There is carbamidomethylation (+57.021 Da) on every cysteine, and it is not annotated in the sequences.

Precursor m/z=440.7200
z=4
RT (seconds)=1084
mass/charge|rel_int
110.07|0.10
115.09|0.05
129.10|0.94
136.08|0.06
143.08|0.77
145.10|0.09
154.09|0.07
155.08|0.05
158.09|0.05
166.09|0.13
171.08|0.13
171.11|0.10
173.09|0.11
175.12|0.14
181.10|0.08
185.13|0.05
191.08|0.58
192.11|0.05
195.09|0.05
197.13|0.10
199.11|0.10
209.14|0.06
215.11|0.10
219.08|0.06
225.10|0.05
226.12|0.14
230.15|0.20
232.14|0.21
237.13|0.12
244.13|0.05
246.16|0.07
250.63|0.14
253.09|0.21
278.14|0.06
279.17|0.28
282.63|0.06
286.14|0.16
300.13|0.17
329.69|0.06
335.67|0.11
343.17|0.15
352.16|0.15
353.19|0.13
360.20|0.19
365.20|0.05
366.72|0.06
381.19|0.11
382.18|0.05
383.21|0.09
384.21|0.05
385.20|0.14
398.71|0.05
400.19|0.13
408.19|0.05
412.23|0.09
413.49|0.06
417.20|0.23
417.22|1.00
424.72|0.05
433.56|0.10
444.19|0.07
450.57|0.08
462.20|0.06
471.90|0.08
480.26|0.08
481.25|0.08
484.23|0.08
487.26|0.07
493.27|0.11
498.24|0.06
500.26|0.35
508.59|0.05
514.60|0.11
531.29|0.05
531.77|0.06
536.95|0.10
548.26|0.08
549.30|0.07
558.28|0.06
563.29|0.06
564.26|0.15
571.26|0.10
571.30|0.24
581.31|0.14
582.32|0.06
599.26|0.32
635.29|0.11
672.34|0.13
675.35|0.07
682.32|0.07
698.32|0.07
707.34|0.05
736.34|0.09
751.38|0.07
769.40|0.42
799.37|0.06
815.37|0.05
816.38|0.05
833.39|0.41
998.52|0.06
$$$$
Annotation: y1 +R = 175.12; y2 +G = 232.14; y3 +Q = 360.20; y4 +G = 417.22; y5 +M[Oxidation] = 564.26; y5^2+ = 282.63; y6 +A = 635.29; y7 +T = 736.34; y8 +P = 833.39; y8^2+ = 417.20; y9^2+ +K = 481.25; y10^2+ +T = 531.77; y11^2+ +V = 581.31; y12^3+ +H = 433.56; y13^2+ +D = 707.34; y13^3+ = 471.90; y14^3+ +K = 514.60; y15^3+ +M = 558.28; b2 +SM = 219.08; b4 +KD = 462.20; b5 +H = 599.26; b5^2+ = 300.13; b6 +V = 698.32; b7 +T = 799.37; b7^2+ = 400.19; b10^2+ +KPT = 563.29; y1-NH3 = 158.09; y2-NH3 = 215.11; y3-NH3 = 343.17; y5-CH4SO = 500.26; y5-CH4SO^2+ = 250.63; y6-CH4SO = 571.30; y7-CH4SO = 672.34; y8-CH4SO = 769.40; y8-CH4SO^2+ = 385.20; y8-H2O^2+ = 408.19; y11-CH4SO^2+ = 549.30; y13-CH4SO^2+ = 675.35; b4-H2O = 444.19; a2 = 191.08; parent-CH4SO^4+ = 424.72; int(DHV) = 352.16; int(KDH) = 381.19; int(KDHV) = 480.26; H immonium = 110.07
Assignment: SMKDHVTKPTAM[Oxidation]GQGR
Confidence: 99%
Modified residues: oxidation on M12 | Formula: C71H122N24O24S2 | Monoisotopic mass: 1758.8505 Da | Mass error: +0.2 ppm | Cleavages seen: 15 of 15 | Taxon: Homo sapiens | Order not fixed by the main ion series: none

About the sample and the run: organism=Homo sapiens. Recorded for this sample: clinical group: histologically normal; time: adult; material: spinal cord; extract: basic reversed-phase peptide fractionation; method: basic reversed-phase fractionation, LTQ Orbitrap Elite; fraction: 02. Proteins were digested with trypsin. Tandem mass spectra were obtained by HCD.